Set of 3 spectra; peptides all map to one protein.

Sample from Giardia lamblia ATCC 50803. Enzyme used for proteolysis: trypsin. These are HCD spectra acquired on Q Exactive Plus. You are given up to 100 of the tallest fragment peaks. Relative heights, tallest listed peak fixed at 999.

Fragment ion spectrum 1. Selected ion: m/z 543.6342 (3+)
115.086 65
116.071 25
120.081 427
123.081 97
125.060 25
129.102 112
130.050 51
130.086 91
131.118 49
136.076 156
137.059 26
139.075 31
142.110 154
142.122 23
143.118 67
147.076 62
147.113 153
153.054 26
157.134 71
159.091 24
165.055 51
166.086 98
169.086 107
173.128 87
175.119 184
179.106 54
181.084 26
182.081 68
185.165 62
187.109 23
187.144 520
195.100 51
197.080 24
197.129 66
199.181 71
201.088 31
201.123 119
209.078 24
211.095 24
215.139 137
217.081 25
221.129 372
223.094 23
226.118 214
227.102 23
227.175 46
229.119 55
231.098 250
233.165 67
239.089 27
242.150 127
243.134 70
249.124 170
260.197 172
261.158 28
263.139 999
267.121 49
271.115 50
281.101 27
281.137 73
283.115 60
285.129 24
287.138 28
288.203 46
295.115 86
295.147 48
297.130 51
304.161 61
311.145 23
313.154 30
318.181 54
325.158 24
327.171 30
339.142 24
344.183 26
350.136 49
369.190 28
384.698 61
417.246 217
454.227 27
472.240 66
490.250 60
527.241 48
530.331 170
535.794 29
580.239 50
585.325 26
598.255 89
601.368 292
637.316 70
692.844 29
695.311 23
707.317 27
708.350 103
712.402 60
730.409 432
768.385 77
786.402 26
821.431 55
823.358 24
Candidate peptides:
1. LQTEINSLEAIIER (0.99)
Annotated peaks: {"175.12": "y1 +R", "304.16": "y2 +E", "417.25": "y3 +I", "530.33": "y4 +I", "601.37": "y5 +A", "730.41": "y6 +E", "242.15": "b2 +LQ", "472.24": "b4 +TE", "585.33": "b5 +I", "786.40": "b7 +NS", "287.14": "y2-NH3", "712.40": "y6-H2O", "454.23": "b4-H2O", "768.39": "b7-H2O"}

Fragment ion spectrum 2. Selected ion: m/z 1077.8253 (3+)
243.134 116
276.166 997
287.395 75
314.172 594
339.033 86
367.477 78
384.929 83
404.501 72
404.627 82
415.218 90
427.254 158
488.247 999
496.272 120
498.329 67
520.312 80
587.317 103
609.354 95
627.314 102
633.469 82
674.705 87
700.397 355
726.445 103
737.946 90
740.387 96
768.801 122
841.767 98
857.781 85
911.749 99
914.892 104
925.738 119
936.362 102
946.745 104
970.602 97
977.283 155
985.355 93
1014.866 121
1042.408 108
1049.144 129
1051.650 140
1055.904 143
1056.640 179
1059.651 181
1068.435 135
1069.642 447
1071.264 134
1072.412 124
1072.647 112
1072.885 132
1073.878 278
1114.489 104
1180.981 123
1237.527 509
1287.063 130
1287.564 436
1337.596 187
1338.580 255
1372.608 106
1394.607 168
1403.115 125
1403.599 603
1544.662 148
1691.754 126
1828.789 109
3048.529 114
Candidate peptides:
1. LAEIMTVLSDNSEHFGDYC[+57.0215]FSDLVPDTR (0.99)
Annotated peaks: {"276.17": "y2 +TR", "488.25": "y4 +PD", "587.32": "y5 +V", "700.40": "y6 +L", "1372.61": "y11", "1544.66": "y13 +GD", "1691.75": "y14 +F", "1828.79": "y15 +H", "914.89": "y15^2", "1180.98": "y20^2", "1237.53": "y21^2 +L", "1287.06": "y22^2 +V", "1337.60": "y23^2 +T", "1403.12": "y24^2 +M", "314.17": "b3 +LAE", "427.25": "b4 +I", "1394.61": "y24-NH3^2", "740.39": "b7-H2O", "243.13": "internal-EI", "415.22": "internal-VLSD"}

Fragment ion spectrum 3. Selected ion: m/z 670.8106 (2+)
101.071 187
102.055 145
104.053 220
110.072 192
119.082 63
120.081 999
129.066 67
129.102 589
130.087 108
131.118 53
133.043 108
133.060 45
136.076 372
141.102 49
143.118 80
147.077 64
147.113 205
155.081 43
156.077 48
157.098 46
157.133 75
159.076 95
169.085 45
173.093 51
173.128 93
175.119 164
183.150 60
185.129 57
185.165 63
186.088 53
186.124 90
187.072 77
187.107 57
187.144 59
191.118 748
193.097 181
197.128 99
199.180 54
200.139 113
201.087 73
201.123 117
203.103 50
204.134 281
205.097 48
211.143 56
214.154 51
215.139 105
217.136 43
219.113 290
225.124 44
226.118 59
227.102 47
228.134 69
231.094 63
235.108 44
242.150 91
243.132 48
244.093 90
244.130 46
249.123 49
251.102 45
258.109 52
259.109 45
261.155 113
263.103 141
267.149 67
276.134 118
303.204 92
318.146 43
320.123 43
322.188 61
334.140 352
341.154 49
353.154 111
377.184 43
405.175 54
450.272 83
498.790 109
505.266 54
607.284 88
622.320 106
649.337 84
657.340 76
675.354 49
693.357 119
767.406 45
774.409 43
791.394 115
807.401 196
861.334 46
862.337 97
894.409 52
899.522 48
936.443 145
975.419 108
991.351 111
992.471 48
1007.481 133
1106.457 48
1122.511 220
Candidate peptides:
1. AFDAENAD[+57.0215]FVGK (0.90)
Annotated peaks: {"147.11": "y1 +K", "204.13": "y2 +G", "303.20": "y3 +V", "450.27": "y4 +F", "622.32": "y5 +D[+57.0215]", "693.36": "y6 +A", "807.40": "y7 +N", "936.44": "y8 +E", "1007.48": "y9 +A", "1122.51": "y10 +D", "219.11": "b2 +AF", "334.14": "b3 +D", "405.18": "b4 +A", "129.10": "y1-H2O", "130.09": "y1-NH3", "186.12": "y2-H2O", "187.11": "y2-NH3", "191.12": "a2", "377.18": "a4", "102.06": "E immonium", "120.08": "F immonium"}

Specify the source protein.
Giardin subunit gamma (P38413, Giardia intestinalis).

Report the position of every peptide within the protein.
AFDAENADFVGK (145-156), LQTEINSLEAIIER (186-199), LAEIMTVLSDNSEHFGDYCFSDLVPDTR (273-300).

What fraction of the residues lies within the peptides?
Together they cover 54 out of 311 residues (17%).